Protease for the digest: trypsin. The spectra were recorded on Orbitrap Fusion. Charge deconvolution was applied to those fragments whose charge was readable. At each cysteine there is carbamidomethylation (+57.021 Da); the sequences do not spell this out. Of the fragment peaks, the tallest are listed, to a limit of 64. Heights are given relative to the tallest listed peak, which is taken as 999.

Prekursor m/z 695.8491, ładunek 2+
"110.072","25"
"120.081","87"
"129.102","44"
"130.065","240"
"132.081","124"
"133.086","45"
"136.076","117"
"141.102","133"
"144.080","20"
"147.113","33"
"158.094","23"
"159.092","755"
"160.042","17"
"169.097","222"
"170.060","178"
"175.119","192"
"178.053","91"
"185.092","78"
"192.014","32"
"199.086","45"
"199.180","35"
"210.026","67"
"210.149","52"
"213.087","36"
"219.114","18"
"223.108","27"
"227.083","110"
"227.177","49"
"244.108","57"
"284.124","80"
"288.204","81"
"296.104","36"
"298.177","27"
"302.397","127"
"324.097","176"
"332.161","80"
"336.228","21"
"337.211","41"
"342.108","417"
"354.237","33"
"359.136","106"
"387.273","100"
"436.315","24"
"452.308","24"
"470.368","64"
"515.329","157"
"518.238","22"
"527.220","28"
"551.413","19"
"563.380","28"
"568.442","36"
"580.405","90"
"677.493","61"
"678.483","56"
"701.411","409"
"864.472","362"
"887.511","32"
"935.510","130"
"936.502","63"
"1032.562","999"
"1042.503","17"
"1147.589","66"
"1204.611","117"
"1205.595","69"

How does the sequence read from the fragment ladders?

The neutral mass is 1389.684 Da for the 2+ precursor at m/z 695.8491.

y-ion ladder, read starting at the C-terminus, from H2O plus a proton (19.018):
y1 175.119: +156.101 = R
y2 288.204: +113.085 = L/I
y3 387.273: +99.069 = V
y4 515.329: +128.056 = Q
y5 701.411: +186.082 = W
y6 864.472: +163.061 = Y
y7 935.510: +71.038 = A
y8 1032.562: +97.052 = P
y9 1147.589: +115.027 = D
y10 1204.611: +57.022 = G
The last y ion falls 186.08 short of MH+, which corresponds to W

b-ion series, N-terminus onward, starting at 1.007 (a proton):
b2 244.108: +243.101 = a gap consistent with D + Q, or E + N, or G + W
b3 359.136: +115.028 = D
b5 527.220: +168.084 = a gap consistent with A + P

matched_peptide = WGDPAYWQVIR; calculated_mass = 1389.683 Da. Telling L from I takes more than these masses.

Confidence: 99%
Marked peaks: 136.076 Imm-Y, 141.102 internal-PA-CO, 158.094 y1-NH3, 159.092 Imm-W, 169.097 internal-PA, 175.119 y1, 185.092 internal-DP-CO, 213.087 internal-DP, 244.108 b2, 284.124 internal-DPA, 288.204 y2, 332.161 internal-PAY, 359.136 b3, 387.273 y3, 515.329 y4, 518.238 internal-PAYW, 527.220 b5, 701.411 y5, 864.472 y6, 935.510 y7, 1032.562 y8, 1147.589 y9, 1204.611 y10